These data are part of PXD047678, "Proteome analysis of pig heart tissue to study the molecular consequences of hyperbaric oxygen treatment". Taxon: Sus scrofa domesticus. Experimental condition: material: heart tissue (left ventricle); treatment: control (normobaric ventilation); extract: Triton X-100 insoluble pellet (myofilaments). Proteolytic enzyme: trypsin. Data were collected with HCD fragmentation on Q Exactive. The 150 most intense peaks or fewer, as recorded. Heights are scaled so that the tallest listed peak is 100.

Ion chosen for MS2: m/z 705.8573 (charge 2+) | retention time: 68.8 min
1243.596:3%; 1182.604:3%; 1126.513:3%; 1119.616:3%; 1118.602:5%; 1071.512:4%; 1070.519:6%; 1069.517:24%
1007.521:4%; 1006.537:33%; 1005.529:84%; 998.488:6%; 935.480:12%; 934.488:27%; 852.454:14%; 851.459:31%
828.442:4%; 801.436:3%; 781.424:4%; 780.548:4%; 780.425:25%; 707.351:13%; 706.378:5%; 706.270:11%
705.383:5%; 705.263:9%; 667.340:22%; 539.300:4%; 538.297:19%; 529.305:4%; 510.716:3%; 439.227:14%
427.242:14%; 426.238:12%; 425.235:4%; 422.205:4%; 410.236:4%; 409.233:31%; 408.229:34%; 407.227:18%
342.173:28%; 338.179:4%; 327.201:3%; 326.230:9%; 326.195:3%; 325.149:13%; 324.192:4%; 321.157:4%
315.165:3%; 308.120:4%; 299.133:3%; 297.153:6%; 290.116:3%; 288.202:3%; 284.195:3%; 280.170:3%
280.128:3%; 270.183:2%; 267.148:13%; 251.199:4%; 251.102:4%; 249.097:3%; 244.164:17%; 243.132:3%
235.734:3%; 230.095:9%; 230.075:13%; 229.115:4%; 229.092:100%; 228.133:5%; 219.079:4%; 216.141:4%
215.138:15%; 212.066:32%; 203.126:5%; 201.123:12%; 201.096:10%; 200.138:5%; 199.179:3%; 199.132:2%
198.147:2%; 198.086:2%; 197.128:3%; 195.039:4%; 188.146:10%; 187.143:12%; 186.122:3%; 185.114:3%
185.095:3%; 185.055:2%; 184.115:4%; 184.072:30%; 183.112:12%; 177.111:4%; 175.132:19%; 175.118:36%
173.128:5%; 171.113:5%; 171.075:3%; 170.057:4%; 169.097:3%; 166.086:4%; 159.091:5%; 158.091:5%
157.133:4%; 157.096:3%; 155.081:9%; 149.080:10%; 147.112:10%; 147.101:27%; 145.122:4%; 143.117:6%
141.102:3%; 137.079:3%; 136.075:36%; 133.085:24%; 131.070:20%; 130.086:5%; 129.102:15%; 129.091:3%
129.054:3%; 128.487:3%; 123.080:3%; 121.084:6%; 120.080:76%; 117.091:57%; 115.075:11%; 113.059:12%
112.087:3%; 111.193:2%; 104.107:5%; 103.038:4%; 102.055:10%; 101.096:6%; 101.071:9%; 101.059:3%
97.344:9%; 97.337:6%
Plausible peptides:
* NNIAM[Oxidation]ALEVTYR - high, 99%
PTMs: oxidation on M5 | Formula: C60H99N17O20S | Calculated mass: 1409.6973 Da | Error: +1.9 ppm | Neutral mass: 1409.700 Da | Stretches of unproven order: none
Fragment matches: 229.092 (b_2); 1005.529 (y_9-CH4SO); 175.118 (y_1); 136.075 (imm(Y)); 1006.537 (y_9-CH4SO isotope); 212.066 (b_2-NH3); 851.459 (y_7); 342.173 (b_3); 934.488 (y_8-CH4SO); 780.425 (y_6); 1069.517 (y_9); 667.340 (y_5); 538.297 (y_4); 439.227 (y_3); 325.149 (b_3-NH3); 426.238 (y_7(2+)); 102.055 (imm(E)); 201.096 (a_2); 230.095 (b_2 isotope); 998.488 (y_8); 1070.519 (y_9 isotope); 158.091 (y_1-NH3); 539.300 (y_4 isotope); 781.424 (y_6 isotope); 422.205 (y_3-NH3); 321.157 (y_2-NH3); 338.179 (y_2); 290.116 (AM[Oxidation]A internal); 137.079 (imm(Y) isotope); 1182.604 (y_10); 112.087 (imm(R-NH3))